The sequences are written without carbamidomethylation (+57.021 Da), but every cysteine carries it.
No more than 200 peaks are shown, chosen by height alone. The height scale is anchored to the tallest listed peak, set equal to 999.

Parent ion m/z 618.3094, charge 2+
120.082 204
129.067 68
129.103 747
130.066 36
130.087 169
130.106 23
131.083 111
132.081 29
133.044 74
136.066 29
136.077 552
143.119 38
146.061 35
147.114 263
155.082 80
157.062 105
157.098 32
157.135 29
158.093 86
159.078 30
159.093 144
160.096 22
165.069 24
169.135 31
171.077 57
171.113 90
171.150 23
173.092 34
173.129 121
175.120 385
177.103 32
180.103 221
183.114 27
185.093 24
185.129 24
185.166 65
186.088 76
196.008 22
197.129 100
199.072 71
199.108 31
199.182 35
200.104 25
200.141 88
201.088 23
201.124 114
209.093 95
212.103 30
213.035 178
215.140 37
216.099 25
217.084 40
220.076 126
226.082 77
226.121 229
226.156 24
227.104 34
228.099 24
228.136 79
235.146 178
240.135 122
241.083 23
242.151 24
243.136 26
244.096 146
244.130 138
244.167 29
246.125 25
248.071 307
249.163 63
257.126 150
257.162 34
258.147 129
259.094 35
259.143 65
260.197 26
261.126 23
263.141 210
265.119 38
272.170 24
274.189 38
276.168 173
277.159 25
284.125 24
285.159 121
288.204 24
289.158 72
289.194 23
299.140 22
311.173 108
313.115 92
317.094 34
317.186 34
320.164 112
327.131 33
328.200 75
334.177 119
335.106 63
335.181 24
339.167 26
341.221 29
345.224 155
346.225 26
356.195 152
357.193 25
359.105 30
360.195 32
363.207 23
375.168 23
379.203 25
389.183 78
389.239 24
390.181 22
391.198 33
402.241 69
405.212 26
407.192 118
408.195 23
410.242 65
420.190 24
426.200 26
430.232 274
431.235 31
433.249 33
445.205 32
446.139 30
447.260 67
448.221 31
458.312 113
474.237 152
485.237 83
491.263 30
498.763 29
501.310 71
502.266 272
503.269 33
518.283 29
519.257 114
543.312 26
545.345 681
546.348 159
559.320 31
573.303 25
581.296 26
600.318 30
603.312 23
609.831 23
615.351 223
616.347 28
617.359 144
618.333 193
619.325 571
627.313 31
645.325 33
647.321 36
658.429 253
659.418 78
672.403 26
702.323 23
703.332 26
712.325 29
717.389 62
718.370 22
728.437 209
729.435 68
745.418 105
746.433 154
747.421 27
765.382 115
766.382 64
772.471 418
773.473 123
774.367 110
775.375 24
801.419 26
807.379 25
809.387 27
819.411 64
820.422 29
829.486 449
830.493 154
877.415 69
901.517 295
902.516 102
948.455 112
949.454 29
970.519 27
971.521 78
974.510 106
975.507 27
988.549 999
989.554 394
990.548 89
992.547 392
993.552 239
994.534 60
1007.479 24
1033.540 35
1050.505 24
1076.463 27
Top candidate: SCSENISLAVR - secure, 99%
PTMs: only the fixed ones
Formula: C49H86N16O19S
Calculated monoisotopic mass: 1234.5976 Da
Mass error: +5.4 ppm
Bonds covered: 9 of 10
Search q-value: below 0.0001
Observed mass: 1234.604 Da
Peak labels:
988.549: y(9)
545.345: y(5)
772.471: y(7)
989.554: y(9) isotope
175.120: y(1)
248.071: b(2)
901.517: y(8)
658.429: y(6)
546.348: y(5) isotope
345.224: y(3)
220.076: a(2)
773.473: y(7) isotope
458.312: y(4)
902.516: y(8) isotope
158.093: y(1)-NH3
971.521: y(9)-NH3
328.200: y(3)-NH3
133.044: imm. C(cam)
335.106: b(3)
274.189: y(2)
317.094: b(3)-H2O
257.162: y(2)-NH3
446.139: b(4)-H2O
346.225: y(3) isotope

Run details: Sample species: Arabidopsis thaliana. Experimental condition: strain: Col-0; genotype: wild type; material: seedlings (cotyledons); treatment: lincomycin; time: 6 days after sowing; extract: soluble protein fraction. Peptides were generated by digestion with trypsin. Measured on Q Exactive.